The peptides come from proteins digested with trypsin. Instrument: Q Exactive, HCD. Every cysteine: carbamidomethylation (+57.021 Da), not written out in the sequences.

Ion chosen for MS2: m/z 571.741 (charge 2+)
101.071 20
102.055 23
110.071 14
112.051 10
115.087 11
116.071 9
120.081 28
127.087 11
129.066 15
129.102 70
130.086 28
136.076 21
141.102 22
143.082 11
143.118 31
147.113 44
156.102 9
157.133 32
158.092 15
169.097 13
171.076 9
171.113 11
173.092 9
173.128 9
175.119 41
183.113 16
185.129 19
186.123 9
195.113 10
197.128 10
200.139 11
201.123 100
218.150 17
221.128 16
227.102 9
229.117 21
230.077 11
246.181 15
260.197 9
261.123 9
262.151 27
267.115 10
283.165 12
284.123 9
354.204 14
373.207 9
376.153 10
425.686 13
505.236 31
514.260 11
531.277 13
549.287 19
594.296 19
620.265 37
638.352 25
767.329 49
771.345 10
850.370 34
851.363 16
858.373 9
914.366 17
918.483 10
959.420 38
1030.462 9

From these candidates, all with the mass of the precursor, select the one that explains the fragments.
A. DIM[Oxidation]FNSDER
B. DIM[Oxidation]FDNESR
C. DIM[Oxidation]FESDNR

It is B, DIM[Oxidation]FDNESR. Count of matched b and y ions: 6 for A, 8 for B and 6 for C.

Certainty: confident, 99%
Ions assigned: a2+ 201.123; y6+ 767.329; y1+ 175.119; y5+ 620.265; y7-CH4SO+ 850.370; y4+ 505.236; F immonium 120.081; y2+ 262.151; E immonium 102.055; b2+ 229.117; y7+ 914.366; y1-NH3+ 158.092; b3+ 376.153